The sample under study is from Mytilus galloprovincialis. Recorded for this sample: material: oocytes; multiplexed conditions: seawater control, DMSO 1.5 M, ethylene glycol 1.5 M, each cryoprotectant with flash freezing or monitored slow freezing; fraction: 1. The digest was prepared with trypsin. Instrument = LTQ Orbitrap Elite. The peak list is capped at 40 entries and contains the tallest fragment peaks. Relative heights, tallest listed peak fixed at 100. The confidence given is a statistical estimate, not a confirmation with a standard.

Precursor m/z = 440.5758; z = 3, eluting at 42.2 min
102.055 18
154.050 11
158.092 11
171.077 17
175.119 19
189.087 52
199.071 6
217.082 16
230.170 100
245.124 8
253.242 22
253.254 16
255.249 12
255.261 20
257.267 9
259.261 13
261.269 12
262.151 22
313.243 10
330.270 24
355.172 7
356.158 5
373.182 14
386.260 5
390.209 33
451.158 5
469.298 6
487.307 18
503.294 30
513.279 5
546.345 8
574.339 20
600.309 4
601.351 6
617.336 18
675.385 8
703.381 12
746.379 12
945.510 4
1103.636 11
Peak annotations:
230.170	whole tag
189.087	a2
390.209	y3
503.294	y4
262.151	y2
574.339	b3
175.119	y1
487.307	internal EK[TMT6plex]
102.055	imm(E)
617.336	y5
217.082	b2
373.182	y3-NH3
746.379	y6
703.381	b4
1103.636	y7
158.092	y1-NH3
546.345	a3
245.124	y2-NH3
675.385	a4
199.071	b2-H2O
601.351	internal K[TMT6plex]EN
469.298	internal EK[TMT6plex]-H2O
600.309	y5-NH3
Proposed peptides:
1. SEK[TMT6plex]ENLQSR (0.99)
Molecular formula: C51[13C]4H95N16[15N]O20; Monoisotopic mass: 1318.7044 Da; Explained intensity: 70%; Backbone bonds with an ion: 7 of 8; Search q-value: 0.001; Protein's organism: Mytilus galloprovincialis; Order not shown by the fragments: S1-E2